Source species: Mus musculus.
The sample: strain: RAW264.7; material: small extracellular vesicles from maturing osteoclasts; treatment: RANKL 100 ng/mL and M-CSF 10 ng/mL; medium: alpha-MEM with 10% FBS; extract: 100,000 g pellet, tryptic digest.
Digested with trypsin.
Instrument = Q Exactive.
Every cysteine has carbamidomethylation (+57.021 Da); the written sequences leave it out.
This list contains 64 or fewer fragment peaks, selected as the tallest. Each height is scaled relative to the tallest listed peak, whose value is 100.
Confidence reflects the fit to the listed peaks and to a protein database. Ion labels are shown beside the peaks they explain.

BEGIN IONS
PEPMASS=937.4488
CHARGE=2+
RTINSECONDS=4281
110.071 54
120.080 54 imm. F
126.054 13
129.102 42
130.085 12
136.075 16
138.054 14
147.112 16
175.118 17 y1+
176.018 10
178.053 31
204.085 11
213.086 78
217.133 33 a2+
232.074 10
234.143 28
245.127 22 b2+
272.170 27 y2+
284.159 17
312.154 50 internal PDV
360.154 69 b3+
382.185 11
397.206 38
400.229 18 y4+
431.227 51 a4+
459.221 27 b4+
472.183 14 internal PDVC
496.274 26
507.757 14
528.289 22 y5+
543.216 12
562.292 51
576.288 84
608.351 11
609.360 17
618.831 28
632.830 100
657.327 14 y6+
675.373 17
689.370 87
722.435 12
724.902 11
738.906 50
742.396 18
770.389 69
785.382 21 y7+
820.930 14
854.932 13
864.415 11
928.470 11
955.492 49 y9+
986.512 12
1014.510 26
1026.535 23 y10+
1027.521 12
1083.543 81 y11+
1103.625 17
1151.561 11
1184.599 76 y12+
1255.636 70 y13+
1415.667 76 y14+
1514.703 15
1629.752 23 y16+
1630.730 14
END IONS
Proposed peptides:
1) FPDVCATGAGLQEQGAPR - 99%
Modified residues: only the fixed ones
Theoretical neutral mass: 1872.8788 Da
Mass error: +2.2 ppm
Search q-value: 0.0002
Source protein: Tumor necrosis factor receptor superfamily member 11A (Tnfrsf11a, O35305)
Observed mass: 1872.883 Da
Stretches of unproven order: F1-P2, G10-L11, G15-A16